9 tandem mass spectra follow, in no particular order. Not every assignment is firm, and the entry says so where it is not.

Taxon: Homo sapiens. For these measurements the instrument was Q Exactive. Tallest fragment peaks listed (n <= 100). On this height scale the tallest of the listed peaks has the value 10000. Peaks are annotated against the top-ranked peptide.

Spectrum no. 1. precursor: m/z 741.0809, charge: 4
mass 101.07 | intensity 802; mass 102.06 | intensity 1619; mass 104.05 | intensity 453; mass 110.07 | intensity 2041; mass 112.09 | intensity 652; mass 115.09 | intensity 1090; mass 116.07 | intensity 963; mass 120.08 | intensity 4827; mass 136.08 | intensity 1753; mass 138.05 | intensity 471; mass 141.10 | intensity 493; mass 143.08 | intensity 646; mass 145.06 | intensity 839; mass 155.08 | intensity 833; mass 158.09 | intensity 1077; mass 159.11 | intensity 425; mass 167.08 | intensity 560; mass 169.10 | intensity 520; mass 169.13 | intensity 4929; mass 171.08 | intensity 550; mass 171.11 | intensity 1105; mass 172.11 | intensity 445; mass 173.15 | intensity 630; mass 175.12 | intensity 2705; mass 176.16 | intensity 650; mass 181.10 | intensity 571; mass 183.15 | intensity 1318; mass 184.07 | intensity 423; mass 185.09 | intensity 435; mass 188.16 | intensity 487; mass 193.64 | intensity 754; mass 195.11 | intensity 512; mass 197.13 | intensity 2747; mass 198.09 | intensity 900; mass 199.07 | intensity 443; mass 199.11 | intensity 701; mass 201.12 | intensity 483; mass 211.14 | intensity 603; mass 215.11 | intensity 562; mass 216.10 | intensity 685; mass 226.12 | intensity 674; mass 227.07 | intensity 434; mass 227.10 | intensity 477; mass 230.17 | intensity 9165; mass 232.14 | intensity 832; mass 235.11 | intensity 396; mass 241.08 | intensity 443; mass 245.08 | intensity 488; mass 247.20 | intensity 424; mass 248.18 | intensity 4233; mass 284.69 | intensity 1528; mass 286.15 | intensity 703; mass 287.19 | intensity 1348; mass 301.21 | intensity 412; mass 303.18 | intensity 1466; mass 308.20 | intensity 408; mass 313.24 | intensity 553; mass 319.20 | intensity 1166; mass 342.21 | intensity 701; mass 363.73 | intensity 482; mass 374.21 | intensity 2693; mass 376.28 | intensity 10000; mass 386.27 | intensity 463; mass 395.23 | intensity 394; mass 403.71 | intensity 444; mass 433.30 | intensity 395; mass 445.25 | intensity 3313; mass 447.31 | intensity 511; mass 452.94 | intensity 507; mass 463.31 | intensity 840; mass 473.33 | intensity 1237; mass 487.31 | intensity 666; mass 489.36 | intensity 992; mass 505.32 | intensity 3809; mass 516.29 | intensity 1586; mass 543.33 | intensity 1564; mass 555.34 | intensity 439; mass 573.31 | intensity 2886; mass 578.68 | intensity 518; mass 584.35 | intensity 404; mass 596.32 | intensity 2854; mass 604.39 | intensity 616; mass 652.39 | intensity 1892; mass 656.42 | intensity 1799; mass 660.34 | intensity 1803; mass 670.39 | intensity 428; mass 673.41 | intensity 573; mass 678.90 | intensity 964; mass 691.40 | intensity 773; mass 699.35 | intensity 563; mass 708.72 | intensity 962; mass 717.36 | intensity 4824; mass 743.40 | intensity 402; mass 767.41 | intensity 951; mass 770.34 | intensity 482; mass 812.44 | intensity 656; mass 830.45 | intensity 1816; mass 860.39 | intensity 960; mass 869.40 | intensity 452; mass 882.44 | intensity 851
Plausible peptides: unknown

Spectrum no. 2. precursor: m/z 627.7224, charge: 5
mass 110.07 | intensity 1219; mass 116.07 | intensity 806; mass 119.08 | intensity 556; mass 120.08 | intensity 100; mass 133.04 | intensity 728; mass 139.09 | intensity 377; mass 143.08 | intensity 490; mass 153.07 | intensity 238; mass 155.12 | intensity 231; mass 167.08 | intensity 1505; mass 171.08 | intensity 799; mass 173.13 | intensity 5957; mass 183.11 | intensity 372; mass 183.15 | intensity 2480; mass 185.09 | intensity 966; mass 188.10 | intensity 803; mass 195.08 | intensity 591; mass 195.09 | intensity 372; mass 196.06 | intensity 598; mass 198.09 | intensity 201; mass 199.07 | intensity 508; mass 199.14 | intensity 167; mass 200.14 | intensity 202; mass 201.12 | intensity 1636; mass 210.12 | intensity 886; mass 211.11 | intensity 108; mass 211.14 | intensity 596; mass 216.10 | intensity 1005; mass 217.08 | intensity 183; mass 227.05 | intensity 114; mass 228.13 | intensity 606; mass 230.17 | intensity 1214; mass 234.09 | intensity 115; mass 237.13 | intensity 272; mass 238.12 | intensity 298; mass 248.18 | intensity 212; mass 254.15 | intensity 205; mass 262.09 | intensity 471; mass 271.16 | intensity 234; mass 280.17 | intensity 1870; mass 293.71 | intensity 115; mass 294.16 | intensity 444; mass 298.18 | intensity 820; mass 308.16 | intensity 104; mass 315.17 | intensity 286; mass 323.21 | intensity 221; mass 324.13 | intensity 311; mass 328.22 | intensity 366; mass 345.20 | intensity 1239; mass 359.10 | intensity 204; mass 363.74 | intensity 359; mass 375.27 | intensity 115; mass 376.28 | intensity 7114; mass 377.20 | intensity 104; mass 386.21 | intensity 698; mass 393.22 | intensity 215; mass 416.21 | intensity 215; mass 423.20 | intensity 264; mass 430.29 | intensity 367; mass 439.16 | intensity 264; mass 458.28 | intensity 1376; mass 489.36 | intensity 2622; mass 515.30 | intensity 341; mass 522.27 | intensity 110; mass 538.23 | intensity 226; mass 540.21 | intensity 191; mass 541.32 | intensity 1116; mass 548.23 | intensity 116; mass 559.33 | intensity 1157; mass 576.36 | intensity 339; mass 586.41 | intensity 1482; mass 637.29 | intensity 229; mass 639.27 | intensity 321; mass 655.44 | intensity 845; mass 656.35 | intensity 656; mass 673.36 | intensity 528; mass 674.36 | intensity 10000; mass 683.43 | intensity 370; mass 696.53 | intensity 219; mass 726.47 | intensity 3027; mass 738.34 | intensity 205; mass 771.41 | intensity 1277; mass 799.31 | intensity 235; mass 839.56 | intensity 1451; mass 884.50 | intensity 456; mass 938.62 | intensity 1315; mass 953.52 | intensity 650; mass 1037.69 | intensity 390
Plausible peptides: not identified

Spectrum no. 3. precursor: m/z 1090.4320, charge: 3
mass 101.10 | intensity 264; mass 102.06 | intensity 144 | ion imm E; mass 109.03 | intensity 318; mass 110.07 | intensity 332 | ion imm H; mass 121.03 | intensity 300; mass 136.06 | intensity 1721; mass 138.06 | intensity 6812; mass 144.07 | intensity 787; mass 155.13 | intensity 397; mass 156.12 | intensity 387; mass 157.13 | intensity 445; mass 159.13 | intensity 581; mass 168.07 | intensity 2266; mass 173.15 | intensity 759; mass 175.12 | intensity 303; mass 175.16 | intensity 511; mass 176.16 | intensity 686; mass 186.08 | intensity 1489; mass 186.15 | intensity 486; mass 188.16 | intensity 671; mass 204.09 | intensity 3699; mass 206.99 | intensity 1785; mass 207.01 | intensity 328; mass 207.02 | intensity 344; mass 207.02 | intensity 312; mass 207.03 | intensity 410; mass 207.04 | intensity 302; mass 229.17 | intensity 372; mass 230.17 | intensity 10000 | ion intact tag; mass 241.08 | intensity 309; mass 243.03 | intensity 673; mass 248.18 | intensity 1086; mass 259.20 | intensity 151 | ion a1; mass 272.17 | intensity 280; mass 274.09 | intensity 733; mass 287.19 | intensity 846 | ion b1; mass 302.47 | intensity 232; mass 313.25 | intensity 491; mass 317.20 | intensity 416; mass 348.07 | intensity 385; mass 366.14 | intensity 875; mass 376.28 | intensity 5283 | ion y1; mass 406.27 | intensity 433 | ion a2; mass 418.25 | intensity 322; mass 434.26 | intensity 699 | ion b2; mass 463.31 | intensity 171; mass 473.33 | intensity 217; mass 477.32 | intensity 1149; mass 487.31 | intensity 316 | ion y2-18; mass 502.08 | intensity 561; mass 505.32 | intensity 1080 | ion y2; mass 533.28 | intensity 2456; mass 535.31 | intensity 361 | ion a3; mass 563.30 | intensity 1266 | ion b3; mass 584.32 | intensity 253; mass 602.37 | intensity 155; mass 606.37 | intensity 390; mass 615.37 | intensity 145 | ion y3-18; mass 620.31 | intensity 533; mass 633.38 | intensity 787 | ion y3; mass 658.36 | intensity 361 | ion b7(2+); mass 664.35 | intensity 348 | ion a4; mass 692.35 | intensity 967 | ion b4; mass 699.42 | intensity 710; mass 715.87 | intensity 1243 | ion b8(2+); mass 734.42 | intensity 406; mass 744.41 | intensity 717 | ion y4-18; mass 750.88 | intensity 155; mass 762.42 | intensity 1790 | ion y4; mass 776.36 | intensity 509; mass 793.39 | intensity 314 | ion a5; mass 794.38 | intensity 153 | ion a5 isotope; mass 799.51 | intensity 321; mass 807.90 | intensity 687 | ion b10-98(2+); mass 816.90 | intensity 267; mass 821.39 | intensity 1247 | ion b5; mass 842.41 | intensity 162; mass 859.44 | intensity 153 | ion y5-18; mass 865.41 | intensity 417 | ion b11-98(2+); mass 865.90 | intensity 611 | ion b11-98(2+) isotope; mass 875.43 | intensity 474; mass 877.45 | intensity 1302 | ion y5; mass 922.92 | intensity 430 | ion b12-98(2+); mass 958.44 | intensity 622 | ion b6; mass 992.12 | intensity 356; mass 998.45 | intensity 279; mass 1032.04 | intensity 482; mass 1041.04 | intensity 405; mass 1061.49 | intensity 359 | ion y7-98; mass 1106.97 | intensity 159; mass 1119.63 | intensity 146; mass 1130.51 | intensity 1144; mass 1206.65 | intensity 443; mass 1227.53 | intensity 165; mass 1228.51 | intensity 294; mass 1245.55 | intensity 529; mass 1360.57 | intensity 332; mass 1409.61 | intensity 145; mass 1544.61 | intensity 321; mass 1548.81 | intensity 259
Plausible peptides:
1. (tmt)-GFEEEHK(tmt)DS(ph)DDDS(ph)S(ph)DDEQEK(tmt) selected as M+1	high
Formula: C116[13C]12H196N28[15N]3O62P3
Calculated mass: 3267.2664 Da
From protein: Splicing factor 3B subunit 2 (SF3B2, Q13435)
Stretches of unproven order: S9-D15

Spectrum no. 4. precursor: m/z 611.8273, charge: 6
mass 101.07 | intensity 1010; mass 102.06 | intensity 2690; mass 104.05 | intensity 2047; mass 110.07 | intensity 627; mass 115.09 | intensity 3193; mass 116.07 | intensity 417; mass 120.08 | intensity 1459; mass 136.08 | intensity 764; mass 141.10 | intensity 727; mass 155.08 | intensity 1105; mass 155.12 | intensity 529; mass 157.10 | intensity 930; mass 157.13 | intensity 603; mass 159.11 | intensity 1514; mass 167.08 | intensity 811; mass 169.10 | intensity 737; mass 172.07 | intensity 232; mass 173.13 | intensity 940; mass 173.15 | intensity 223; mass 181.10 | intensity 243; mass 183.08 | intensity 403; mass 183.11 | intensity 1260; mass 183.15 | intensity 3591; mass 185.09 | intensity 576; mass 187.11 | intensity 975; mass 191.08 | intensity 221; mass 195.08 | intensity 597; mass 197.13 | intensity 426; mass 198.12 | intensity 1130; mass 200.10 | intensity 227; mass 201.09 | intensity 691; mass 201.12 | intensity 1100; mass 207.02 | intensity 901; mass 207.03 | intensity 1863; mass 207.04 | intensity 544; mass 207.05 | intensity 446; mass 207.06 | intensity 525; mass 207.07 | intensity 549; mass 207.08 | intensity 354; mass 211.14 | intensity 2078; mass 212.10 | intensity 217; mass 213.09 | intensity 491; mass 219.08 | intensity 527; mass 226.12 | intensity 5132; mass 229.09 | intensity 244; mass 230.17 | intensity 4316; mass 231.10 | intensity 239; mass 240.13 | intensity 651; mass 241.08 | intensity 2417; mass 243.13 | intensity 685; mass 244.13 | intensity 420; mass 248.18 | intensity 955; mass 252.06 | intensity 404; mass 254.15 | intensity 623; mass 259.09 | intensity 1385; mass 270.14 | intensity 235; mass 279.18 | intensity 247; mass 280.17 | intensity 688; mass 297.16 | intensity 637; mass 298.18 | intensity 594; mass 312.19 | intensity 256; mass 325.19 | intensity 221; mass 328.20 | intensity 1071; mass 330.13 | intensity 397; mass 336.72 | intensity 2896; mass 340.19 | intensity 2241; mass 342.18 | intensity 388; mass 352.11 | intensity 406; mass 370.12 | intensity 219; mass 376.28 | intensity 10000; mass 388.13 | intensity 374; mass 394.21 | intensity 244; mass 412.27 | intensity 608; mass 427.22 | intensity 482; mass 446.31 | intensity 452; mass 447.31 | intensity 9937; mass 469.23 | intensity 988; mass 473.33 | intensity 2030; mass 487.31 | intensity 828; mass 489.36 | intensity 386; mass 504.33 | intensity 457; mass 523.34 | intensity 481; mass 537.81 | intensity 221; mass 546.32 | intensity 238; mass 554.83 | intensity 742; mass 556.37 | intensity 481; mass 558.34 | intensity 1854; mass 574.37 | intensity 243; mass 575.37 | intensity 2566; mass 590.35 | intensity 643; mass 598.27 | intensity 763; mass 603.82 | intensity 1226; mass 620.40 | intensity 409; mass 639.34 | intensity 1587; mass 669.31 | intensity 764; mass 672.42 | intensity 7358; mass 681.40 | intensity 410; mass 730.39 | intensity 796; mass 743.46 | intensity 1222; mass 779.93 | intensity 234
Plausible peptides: unassigned

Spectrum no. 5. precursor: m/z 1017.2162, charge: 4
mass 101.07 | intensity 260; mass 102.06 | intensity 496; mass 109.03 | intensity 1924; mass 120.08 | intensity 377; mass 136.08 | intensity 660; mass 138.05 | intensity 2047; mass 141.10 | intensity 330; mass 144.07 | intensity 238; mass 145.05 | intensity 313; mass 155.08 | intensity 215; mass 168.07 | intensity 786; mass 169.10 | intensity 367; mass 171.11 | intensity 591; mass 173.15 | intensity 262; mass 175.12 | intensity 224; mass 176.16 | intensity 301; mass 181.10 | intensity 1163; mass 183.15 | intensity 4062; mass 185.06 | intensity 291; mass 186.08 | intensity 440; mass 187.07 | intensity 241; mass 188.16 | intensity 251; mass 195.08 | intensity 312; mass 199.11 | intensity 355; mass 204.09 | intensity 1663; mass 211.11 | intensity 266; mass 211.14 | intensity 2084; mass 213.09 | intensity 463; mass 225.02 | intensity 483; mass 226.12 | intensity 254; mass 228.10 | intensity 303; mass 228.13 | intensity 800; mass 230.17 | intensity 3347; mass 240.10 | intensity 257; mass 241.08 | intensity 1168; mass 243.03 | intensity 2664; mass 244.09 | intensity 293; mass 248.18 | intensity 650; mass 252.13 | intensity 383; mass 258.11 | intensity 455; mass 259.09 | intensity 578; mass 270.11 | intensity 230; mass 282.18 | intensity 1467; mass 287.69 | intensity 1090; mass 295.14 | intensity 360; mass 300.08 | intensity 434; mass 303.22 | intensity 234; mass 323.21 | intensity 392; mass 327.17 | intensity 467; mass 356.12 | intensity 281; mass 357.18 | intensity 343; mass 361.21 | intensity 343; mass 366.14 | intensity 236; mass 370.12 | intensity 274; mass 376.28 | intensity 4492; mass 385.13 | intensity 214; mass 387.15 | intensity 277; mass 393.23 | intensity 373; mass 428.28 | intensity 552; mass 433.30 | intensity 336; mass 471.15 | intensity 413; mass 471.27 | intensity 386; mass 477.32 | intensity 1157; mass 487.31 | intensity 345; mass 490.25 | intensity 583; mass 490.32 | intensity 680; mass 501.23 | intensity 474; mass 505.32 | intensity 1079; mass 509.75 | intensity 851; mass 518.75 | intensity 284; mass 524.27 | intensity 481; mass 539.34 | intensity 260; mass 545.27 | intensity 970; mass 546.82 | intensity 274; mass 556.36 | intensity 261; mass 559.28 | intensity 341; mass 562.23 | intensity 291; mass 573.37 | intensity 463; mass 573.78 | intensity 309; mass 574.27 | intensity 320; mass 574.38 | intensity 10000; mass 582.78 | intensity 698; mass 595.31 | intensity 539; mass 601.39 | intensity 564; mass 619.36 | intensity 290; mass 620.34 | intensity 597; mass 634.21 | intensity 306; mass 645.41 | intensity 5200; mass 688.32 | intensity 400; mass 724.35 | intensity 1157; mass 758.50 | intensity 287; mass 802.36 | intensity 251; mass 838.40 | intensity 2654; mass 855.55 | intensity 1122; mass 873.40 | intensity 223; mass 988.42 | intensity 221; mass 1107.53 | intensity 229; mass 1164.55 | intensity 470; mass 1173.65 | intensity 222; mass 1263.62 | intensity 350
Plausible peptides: unassigned

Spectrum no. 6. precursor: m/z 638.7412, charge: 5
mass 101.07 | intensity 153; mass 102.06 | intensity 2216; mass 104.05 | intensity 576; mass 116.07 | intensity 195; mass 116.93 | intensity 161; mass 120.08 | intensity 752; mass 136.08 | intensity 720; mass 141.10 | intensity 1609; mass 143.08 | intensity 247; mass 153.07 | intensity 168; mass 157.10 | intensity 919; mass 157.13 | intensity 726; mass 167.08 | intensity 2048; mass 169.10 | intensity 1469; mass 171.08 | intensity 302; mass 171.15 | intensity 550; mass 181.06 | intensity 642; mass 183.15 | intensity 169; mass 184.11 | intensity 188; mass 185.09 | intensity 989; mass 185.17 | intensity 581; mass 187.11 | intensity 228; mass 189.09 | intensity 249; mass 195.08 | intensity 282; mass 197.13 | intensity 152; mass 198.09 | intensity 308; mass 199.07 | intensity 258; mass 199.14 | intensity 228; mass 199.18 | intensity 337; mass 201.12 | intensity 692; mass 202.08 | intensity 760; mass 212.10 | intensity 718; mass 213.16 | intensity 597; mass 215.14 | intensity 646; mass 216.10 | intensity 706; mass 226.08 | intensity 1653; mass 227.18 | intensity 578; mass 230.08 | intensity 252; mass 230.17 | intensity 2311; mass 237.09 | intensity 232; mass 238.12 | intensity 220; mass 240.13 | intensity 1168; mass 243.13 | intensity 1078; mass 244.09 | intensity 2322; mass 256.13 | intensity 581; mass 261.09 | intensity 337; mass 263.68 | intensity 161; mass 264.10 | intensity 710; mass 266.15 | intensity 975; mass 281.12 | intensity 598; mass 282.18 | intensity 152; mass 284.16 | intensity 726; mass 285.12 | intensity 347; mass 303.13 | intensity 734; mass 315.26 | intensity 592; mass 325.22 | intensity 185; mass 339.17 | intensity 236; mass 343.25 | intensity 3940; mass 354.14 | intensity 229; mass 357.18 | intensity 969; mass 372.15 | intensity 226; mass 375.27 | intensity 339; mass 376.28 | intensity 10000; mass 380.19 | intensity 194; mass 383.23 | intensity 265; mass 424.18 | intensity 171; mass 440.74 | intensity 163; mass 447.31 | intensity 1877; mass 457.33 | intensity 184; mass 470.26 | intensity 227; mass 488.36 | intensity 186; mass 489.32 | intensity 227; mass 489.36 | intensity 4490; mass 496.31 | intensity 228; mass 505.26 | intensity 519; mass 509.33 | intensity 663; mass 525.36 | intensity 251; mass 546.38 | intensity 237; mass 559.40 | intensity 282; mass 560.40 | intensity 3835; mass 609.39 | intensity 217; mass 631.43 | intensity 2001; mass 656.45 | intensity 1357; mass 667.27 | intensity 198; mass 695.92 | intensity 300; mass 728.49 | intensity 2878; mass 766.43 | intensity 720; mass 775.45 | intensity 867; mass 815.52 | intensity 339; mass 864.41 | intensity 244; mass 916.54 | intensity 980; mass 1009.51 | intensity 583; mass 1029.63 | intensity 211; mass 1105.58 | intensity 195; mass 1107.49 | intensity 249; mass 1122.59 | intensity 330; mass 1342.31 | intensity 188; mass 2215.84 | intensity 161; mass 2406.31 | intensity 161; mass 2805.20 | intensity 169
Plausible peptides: no reliable match

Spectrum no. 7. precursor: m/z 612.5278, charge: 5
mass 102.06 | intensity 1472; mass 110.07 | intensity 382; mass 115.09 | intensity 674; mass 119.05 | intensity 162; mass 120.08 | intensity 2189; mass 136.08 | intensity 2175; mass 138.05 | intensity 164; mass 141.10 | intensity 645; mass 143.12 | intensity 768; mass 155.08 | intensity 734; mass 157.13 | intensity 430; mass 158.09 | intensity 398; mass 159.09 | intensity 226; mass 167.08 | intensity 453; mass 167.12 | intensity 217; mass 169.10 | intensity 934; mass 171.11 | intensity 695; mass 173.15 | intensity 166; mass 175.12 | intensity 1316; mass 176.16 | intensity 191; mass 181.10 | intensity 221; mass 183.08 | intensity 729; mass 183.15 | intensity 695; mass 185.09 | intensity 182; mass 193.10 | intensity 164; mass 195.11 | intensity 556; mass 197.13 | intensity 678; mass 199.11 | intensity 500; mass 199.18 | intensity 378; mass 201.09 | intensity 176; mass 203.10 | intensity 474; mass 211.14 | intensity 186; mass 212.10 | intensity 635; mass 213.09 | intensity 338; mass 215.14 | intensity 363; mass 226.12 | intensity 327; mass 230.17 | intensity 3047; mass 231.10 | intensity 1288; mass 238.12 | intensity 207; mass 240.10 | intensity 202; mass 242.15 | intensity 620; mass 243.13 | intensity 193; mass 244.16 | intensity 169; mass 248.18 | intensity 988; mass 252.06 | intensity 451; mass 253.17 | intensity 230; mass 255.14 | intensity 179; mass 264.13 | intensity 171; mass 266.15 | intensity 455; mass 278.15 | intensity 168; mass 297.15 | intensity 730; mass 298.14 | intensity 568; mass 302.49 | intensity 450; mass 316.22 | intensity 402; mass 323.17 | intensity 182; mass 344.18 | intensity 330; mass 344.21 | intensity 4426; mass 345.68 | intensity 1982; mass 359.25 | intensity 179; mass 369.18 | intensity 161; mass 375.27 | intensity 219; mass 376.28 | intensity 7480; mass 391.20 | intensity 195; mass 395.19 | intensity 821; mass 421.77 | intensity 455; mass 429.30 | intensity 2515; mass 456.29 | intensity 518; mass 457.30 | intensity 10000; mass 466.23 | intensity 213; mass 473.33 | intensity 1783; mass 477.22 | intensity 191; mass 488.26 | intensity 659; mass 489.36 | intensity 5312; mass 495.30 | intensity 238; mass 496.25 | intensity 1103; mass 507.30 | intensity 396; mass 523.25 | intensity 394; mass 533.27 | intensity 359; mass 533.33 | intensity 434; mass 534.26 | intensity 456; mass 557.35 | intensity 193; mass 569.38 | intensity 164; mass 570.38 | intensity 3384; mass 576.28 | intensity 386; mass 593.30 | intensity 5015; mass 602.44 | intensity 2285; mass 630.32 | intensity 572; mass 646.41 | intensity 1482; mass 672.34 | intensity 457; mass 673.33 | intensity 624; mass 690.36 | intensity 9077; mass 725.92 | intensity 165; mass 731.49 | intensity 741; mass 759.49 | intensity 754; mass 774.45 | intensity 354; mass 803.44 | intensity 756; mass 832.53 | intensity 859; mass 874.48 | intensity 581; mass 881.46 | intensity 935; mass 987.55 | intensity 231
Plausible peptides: unassigned

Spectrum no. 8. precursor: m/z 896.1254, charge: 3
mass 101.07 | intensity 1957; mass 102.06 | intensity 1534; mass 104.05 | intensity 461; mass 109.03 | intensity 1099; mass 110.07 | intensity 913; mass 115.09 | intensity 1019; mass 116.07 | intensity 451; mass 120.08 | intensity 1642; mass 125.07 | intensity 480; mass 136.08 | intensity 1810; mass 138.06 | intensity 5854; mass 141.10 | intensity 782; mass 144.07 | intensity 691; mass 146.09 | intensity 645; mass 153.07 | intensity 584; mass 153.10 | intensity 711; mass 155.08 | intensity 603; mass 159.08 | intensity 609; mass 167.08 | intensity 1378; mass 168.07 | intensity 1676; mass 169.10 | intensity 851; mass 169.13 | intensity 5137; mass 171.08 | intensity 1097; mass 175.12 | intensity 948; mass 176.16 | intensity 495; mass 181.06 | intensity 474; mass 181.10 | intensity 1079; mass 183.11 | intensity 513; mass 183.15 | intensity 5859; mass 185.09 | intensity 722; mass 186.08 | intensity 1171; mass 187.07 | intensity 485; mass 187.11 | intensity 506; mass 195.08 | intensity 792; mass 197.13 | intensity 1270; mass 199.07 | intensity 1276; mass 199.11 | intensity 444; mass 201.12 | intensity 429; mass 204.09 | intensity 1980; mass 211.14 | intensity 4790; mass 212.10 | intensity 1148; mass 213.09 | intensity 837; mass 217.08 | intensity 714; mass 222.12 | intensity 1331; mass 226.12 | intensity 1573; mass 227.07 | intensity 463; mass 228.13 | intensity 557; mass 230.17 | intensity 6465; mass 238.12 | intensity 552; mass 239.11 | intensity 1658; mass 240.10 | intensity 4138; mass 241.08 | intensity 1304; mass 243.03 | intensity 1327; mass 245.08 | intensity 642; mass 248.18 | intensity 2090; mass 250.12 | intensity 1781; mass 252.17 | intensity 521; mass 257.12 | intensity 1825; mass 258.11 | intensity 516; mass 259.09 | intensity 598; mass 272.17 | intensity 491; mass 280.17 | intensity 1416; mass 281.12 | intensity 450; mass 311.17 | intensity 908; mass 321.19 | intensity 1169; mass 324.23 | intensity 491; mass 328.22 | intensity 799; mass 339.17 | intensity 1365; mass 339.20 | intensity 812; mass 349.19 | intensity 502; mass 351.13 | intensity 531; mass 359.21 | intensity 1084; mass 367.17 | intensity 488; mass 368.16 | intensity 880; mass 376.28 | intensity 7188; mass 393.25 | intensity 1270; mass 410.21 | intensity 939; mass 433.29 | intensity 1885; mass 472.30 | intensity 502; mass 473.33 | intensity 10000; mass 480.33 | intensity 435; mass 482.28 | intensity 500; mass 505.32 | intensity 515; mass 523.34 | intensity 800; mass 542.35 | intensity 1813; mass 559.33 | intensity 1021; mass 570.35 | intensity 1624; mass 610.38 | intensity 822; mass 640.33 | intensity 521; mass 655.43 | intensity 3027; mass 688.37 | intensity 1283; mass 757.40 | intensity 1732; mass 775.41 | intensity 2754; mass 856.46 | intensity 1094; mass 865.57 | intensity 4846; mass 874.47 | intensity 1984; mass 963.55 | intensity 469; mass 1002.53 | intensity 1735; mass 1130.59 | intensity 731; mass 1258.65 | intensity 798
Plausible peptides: unknown

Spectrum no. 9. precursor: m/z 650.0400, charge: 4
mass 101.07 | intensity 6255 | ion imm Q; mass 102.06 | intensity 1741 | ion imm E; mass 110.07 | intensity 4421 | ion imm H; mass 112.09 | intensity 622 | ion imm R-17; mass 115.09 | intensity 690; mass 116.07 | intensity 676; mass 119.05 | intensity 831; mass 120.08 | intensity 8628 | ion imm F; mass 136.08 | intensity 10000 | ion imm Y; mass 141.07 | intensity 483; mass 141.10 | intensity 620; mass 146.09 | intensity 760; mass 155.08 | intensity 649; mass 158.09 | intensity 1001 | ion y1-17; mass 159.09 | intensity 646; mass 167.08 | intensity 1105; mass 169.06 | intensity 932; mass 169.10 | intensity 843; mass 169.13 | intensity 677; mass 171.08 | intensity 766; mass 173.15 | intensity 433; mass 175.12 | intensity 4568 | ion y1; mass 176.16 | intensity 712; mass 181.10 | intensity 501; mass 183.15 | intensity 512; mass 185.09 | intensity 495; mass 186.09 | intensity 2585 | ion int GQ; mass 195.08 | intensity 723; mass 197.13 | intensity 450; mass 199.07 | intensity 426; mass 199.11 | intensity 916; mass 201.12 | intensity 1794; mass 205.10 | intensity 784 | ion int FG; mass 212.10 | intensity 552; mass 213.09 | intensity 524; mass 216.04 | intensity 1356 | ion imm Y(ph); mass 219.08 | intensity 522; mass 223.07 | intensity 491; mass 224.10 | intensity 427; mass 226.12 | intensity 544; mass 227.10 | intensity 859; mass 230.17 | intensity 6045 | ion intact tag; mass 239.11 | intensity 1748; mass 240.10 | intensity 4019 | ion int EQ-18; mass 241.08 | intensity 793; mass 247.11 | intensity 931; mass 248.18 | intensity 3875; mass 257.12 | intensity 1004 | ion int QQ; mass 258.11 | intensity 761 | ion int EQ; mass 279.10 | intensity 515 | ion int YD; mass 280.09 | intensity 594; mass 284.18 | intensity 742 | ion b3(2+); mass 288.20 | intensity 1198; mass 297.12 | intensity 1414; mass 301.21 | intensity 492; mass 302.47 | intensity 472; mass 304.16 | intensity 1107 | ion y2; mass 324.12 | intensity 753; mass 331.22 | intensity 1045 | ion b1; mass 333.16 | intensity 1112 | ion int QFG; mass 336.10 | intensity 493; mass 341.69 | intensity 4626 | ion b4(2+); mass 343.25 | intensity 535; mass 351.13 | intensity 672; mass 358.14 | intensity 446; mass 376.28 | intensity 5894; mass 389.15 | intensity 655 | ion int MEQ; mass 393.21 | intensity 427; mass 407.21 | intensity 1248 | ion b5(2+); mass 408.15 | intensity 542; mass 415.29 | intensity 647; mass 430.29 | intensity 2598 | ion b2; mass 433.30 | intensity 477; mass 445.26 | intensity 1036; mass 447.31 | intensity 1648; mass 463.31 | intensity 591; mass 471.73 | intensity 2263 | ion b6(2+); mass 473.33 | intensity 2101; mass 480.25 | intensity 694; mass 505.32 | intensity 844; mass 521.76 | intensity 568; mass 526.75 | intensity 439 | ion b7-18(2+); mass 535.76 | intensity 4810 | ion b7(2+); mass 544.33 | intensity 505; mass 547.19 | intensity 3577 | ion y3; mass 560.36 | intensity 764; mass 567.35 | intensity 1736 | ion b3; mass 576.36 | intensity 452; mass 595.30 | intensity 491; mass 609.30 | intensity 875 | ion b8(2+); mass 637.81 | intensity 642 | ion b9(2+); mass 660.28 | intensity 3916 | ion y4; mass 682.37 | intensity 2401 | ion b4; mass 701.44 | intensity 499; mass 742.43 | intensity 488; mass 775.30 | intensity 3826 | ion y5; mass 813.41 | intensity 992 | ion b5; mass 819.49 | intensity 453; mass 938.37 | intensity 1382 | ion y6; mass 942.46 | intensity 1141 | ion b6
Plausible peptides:
1. (tmt)-TVHDMEQFGQQQYDIY(ph)ER selected as M+1	high
Formula: C107[13C]4H164N28[15N]O39PS
Calculated mass: 2595.1304 Da
From protein: Plakophilin-4 (PKP4, Q99569)
Stretches of unproven order: none